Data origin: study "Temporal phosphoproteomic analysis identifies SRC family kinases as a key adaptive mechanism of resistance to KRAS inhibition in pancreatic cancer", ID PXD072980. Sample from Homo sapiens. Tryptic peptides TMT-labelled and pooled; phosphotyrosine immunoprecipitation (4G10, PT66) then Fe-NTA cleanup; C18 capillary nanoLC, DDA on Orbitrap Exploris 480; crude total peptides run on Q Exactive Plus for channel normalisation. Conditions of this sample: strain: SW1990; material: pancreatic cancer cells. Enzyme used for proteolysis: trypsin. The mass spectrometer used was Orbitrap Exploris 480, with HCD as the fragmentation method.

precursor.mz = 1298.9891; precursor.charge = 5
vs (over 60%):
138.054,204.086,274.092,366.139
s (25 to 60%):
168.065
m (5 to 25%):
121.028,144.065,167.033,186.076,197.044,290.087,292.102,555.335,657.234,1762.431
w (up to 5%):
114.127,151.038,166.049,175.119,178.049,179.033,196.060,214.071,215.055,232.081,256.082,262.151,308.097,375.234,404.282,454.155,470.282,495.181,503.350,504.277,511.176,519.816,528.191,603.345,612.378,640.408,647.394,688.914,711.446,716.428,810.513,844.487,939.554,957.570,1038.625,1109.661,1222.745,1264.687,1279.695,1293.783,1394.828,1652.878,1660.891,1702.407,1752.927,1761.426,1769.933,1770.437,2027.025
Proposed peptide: [+304.2071]-VVHAVEVALATFNAESN[+3168.0904]GSYLQLVEISR at M+2
Chance of being right: 0.90
Monoisotopic mass: 6487.8641 Da
Bonds covered: 20 of 27
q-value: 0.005
Source protein: Alpha-2-HS-glycoprotein (AHSG, P12763)
Organism: Bos taurus
Measured neutral mass: 6489.909 Da (M+2 peak)
Interpreted peaks: 175.119 = y1 | 262.151 = y2 | 375.234 = y3 | 504.277 = y4 | 603.345 = y5 | 716.428 = y6 | 844.487 = y7 | 957.570 = y8 | 1264.687 = y11 | 404.282 = b1 | 503.350 = b2 | 640.408 = b3 | 711.446 = b4 | 810.513 = b5 | 939.554 = b6 | 470.282 = b6^2 | 1038.625 = b7 | 519.816 = b7^2 | 1109.661 = b8 | 555.335 = b8^2 | 1222.745 = b9 | 1293.783 = b10 | 647.394 = b10^2 | 1394.828 = b11 | 688.914 = b11-18^2 | 138.054 = HexNAc fragment | 144.065 = HexNAc fragment | 168.065 = HexNAc-2H2O | 186.076 = HexNAc-H2O | 204.086 = HexNAc | 274.092 = NeuAc-H2O | 290.087 = NeuGc-H2O | 292.102 = NeuAc | 308.097 = NeuGc | 366.139 = HexHexNAc | 528.191 = Hex2HexNAc | 657.234 = HexHexNAcNeuAc | 1660.891 = Y0^2 | 1762.431 = Y1^2